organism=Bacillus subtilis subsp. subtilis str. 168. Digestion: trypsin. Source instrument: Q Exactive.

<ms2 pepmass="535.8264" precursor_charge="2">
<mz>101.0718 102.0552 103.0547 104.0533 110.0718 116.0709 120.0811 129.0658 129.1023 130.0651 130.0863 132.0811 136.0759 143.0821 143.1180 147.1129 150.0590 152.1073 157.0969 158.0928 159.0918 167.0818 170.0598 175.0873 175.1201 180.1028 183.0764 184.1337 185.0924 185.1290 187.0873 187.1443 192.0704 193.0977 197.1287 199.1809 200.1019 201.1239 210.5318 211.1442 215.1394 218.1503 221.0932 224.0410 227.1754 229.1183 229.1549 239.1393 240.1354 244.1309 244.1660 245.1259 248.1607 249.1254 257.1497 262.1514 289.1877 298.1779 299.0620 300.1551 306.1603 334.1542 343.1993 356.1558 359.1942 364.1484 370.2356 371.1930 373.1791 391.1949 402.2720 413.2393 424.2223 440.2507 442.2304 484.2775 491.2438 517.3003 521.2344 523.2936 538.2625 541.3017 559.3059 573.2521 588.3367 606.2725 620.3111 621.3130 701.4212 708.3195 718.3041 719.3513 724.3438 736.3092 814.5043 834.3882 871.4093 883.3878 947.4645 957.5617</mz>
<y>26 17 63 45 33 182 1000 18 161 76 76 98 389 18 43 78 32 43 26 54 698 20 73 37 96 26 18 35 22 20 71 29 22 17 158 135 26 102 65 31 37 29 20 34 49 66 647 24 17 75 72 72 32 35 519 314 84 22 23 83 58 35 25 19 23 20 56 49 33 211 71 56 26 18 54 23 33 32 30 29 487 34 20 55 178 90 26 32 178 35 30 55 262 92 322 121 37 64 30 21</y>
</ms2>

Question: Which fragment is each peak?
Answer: y1 147.1129, y2 218.1503, y3 289.1877, y4 402.2720, y5 517.3003, y6 588.3367, y7 701.4212, y8 814.5043, y9 957.5617, b2 257.1497, b3 370.2356, y1-H2O 129.1023, y1-NH3 130.0863, y2-NH3 201.1239, b2-H2O 239.1393, a2 229.1549, IAD internal 300.1551, ADIA internal 371.1930, LIAD internal 413.2393

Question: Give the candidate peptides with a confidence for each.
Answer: LE[Methyl]LIADIAAK
Est. probability: 90%